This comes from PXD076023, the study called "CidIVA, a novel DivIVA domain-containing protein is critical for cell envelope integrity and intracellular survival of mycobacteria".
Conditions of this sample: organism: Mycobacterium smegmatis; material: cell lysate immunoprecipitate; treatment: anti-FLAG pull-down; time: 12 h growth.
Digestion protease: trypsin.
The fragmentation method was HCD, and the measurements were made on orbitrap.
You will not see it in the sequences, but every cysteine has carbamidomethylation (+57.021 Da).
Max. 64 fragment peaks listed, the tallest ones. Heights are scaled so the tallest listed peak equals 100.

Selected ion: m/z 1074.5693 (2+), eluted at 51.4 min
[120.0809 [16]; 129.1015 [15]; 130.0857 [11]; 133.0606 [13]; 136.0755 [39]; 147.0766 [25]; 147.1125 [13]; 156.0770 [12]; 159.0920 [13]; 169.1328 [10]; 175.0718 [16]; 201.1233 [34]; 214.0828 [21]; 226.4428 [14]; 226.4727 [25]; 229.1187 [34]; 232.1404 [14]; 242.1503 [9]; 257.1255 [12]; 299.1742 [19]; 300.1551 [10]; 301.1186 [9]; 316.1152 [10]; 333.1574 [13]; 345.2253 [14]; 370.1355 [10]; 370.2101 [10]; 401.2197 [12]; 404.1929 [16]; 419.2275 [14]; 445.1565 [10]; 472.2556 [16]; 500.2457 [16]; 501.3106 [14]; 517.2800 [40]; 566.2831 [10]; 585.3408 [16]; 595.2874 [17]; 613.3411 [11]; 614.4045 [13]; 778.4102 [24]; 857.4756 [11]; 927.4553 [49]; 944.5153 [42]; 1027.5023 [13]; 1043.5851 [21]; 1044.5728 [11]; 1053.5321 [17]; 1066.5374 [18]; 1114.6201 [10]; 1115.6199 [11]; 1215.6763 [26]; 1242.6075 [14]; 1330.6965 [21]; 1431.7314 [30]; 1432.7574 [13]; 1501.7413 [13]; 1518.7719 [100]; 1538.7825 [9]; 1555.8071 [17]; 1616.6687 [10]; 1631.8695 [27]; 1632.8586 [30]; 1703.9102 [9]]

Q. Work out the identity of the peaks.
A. {"immonium F": 120.0809, "y2": 232.1404, "int. NAI": 299.1742, "int. AFN": 333.1574, "y3": 345.2253, "int. AFNA": 404.1929, "b5-NH3": 500.2457, "y5": 501.3106, "b5": 517.2800, "b6-NH3": 613.3411, "y6": 614.4045, "y8": 857.4756, "y9": 944.5153, "y10": 1043.5851, "y11": 1114.6201, "y11 13C": 1115.6199, "y12": 1215.6763, "y13": 1330.6965, "y14": 1431.7314, "y15-NH3": 1501.7413, "y15": 1518.7719, "y16": 1631.8695}

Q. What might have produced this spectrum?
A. LAFNAISTDTAVSQDLGVIGR - almost certain

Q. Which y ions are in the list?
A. y2, y3, y5, y6, y8, y9, y10, y11, y12, y13, y14, y15 and y16.